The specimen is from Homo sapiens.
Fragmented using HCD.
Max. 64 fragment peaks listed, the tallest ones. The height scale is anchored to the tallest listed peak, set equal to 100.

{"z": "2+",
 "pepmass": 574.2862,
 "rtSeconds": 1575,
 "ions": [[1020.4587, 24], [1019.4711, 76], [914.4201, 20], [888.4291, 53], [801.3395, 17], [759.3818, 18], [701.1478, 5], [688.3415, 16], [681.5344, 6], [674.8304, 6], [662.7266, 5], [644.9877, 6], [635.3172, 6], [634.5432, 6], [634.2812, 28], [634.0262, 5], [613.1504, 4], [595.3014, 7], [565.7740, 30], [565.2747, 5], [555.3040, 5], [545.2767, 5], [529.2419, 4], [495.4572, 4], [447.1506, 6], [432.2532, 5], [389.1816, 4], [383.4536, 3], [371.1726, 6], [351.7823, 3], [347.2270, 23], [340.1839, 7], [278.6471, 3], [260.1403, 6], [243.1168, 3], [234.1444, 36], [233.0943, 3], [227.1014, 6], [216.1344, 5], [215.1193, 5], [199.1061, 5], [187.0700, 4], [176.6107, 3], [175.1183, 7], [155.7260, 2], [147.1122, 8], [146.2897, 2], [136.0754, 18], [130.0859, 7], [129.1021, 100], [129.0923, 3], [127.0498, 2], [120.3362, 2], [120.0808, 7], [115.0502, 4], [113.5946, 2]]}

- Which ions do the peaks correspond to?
    147.1122 y1 +K
  234.1444 y2 +S
  347.2270 y3 +L
  688.3415 y6 +DPE
  759.3818 y7 +A
  888.4291 y8 +E
  1019.4711 y9 +M
  260.1403 b2 +KM
  389.1816 b3 +E
  801.3395 b7
  914.4201 b8 +L
  129.1021 y1-18
  130.0859 y1-17
  216.1344 y2-18
  555.3040 y5-18
  278.6471 y5-17(2+)
  243.1168 b2-17
  371.1726 b3-18
  565.2747 precursor-18(2+)
  565.7740 precursor-17(2+)
  187.0700 AD internal
  199.1061 PE-28 internal
  227.1014 PE internal
  340.1839 PEL internal
  447.1506 MEAD internal

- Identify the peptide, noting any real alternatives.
  1) KMEADPELSK, almost certain, 99%

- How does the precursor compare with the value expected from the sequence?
  The mass error is -1.1 ppm, as the calculated m/z is 574.2868.

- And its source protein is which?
  U5 small nuclear ribonucleoprotein 200 kDa helicase (SNRNP200, O75643), residues 349 to 358.

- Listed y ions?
  y1, y2, y3, y6, y7, y8 and y9.